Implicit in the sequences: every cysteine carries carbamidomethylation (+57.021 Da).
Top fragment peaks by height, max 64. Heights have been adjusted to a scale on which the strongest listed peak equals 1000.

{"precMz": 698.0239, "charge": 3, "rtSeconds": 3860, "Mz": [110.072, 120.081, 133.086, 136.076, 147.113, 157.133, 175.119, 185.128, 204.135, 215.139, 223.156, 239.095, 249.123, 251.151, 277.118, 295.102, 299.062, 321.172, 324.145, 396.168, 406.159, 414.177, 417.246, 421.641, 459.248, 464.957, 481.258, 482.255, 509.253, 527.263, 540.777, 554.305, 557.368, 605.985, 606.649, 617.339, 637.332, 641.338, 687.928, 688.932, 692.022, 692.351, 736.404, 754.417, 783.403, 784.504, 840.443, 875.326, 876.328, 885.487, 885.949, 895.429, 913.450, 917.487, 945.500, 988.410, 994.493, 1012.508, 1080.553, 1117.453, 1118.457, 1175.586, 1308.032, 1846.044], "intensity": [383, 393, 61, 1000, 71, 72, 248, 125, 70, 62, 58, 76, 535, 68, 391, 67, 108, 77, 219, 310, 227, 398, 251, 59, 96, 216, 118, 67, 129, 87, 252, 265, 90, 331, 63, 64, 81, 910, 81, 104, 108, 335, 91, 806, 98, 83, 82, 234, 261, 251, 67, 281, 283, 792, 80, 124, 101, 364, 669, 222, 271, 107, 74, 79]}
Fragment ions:
110.072	H immonium
120.081	F immonium
136.076	Y immonium
175.119	y(1)
223.156	internal HL-28
249.123	a(2)
251.151	internal HL
277.118	b(2)
321.172	y(5)^2
396.168	b(3)-18
414.177	b(3)
417.246	y(3)
459.248	y(7)^2
509.253	b(4)-18
527.263	b(4)
540.777	y(8)^2
554.305	y(4)
605.985	y(15)^3
641.338	y(5)
692.022	p-18^3
692.351	p-17^3
736.404	y(6)-18
754.417	y(6)
783.403	y(13)^2
885.949	b(15)-18^2
895.429	b(8)-18
913.450	b(8)
917.487	y(7)
994.493	b(9)-18
1012.508	b(9)
1080.553	y(8)
1175.586	b(10)
Putative IDs:
1. EFHLLDSAVYYLSHLER 0.99
PTMs: none
Calculated mass: 2091.0425 Da
Error: +3.5 ppm
Bonds covered: 11 of 16
Precursor neutral mass: 2091.050 Da
Residues the ladder does not order: E1-F2, L5-A8, L15-E16

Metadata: The sample was taken from Homo sapiens. Digestion protease: trypsin. These are HCD spectra.